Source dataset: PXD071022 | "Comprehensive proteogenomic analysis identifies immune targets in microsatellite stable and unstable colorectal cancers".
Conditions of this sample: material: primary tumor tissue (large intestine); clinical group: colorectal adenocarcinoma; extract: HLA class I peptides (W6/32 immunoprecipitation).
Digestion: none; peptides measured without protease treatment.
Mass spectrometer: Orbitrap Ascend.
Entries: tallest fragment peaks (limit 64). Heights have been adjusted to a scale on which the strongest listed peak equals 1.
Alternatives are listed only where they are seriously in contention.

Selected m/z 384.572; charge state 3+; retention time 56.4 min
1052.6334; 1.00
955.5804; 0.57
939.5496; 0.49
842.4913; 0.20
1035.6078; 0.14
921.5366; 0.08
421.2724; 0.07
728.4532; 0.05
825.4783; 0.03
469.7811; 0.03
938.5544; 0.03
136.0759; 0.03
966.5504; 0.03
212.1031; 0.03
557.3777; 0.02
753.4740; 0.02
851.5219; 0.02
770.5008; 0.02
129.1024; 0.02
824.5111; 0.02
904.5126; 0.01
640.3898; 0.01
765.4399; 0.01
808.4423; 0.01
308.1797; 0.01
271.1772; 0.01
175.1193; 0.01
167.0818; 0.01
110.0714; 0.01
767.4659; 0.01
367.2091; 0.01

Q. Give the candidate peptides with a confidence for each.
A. VPNAGRGLVRL
Chance of being right: 0.99

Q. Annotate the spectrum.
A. 212.1031 int(PN), 271.1772 y2-NH3+, 421.2724 y8++, 469.7811 y9-NH3++, 557.3777 y5+, 753.4740 y7-NH3+, 765.4399 b8+, 770.5008 y7+, 824.5111 y8-NH3+, 938.5544 y9-NH3+, 955.5804 y9+, 1035.6078 y10-NH3+, 1052.6334 y10+